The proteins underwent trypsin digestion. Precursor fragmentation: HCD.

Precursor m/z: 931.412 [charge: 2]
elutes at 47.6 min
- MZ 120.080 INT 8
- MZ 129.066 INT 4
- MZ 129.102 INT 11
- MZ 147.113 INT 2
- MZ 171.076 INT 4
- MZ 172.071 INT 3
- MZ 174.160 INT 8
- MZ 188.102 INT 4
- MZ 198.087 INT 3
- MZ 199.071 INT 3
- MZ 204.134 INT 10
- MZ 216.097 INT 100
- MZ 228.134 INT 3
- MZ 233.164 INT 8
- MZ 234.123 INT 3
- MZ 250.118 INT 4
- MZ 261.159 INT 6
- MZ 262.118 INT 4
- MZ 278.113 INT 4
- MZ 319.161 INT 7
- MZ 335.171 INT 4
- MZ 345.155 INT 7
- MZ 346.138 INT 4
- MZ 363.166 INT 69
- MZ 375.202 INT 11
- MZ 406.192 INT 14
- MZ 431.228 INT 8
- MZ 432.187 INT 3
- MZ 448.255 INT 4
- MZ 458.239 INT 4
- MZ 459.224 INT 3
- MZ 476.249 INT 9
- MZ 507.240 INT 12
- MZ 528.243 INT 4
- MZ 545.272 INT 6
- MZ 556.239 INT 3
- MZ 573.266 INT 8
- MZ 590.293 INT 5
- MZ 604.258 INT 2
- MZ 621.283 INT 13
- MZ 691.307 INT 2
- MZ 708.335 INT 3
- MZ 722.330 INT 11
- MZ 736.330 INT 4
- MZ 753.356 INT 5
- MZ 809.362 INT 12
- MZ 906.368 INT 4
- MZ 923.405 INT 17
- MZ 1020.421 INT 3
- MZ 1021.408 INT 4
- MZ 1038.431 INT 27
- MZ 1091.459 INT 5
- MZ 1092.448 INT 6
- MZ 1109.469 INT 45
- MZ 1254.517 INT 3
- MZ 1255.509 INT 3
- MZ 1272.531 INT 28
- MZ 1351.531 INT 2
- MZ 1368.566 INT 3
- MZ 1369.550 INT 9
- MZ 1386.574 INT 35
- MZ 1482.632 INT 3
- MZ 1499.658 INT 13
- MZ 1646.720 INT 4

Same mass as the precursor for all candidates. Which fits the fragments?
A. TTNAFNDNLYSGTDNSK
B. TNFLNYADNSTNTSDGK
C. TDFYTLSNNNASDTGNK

Candidate B: TNFLNYADNSTNTSDGK. Matched b and y ions: 2 for A, 20 for B and 3 for C.

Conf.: 0.99
Fragment assignments:
147.11,y1
204.13,y2
319.16,y3
406.19,y4
507.24,y5
621.28,y6
722.33,y7
809.36,y8
923.41,y9
1038.43,y10
1109.47,y11
1272.53,y12
1386.57,y13
1499.66,y14
1646.72,y15
216.10,b2
363.17,b3
476.25,b4
590.29,b5
753.36,b6
129.10,y1-H2O
604.26,y6-NH3
1020.42,y10-H2O
1021.41,y10-NH3
1091.46,y11-H2O
1092.45,y11-NH3
1254.52,y12-H2O
1255.51,y12-NH3
1368.57,y13-H2O
1369.55,y13-NH3
1482.63,y14-NH3
198.09,b2-H2O
199.07,b2-NH3
345.16,b3-H2O
346.14,b3-NH3
458.24,b4-H2O
459.22,b4-NH3
573.27,b5-NH3
736.33,b6-NH3
188.10,a2
335.17,a3
448.26,a4
228.13,int. LN
233.16,int. FL-CO
234.12,int. NF-CO
250.12,int. NY-CO
261.16,int. FL
262.12,int. NF
278.11,int. NY
375.20,int. NFL
120.08,Imm-F